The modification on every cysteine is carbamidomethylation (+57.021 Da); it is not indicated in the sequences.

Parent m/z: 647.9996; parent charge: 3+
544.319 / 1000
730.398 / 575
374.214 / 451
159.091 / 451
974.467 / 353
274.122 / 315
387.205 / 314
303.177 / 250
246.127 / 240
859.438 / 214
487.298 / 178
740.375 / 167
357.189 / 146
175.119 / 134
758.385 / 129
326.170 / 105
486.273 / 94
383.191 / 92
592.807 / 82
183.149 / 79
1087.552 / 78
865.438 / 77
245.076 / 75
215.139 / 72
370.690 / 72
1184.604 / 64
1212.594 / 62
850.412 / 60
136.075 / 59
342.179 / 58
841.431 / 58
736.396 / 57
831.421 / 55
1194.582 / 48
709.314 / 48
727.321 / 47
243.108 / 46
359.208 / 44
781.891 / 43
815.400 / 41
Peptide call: CLIVGGTGPLDEWGIAGAR (99%)
PTMs: only the fixed ones | Formula: C85H136N24O26S | Monoisotopic mass: 1940.9778 Da | Error: -0.4 ppm | Intensity explained: 88% | Specificity: one end was not made by the enzyme
Assigned peaks: 159.09 (immonium W) | 175.12 (y1) | 245.08 (internal-DE) | 246.13 (a2) | 274.12 (b2) | 303.18 (y3) | 326.17 (internal-PLD) | 357.19 (y4-NH3) | 359.21 (a3) | 374.21 (y4) | 383.19 (internal-GPLD) | 387.21 (b3) | 486.27 (b4) | 487.30 (y5) | 544.32 (y6) | 592.81 (y11++) | 730.40 (y7) | 740.38 (b8-H2O) | 758.39 (b8) | 841.43 (y8-H2O) | 859.44 (y8) | 974.47 (y9) | 1087.55 (y10) | 1184.60 (y11) | 1194.58 (b12-H2O) | 1212.59 (b12)

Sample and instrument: The sample: organism: Synechococcus; treatment: uninfected. Digestion enzyme: trypsin. The spectra come from Q Exactive, and fragmentation was by HCD.